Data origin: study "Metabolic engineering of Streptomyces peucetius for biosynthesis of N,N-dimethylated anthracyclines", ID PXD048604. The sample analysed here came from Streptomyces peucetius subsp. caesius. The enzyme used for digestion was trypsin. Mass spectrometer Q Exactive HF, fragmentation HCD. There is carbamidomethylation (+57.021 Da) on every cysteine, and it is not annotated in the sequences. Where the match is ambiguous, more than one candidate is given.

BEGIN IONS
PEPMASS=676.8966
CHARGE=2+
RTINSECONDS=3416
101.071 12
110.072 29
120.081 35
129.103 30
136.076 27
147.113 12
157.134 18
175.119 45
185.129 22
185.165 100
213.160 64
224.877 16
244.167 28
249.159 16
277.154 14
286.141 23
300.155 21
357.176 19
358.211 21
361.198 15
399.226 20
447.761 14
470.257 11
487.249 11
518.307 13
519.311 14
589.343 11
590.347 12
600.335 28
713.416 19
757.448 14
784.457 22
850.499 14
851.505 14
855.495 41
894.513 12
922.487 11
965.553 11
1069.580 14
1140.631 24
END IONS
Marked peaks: 129.103 y1-H2O; 147.113 y1; 157.134 internal LA-CO; 185.129 internal LA; 185.165 a2; 213.160 b2; 244.167 y2; 286.141 internal ADV; 300.155 internal LAD; 357.176 internal LEN; 358.211 y3; 399.226 b4; 487.249 y4; 600.335 y5; 713.416 y6; 784.457 y7; 855.495 y8; 1069.580 y10; 1140.631 y11
Proposed peptides:
#1 VLADVAAILENPK	99%
PTMs: none
Chemical formula: C61H105N15O19
Theoretical neutral mass: 1351.7711 Da
Neutral mass: 1351.779 Da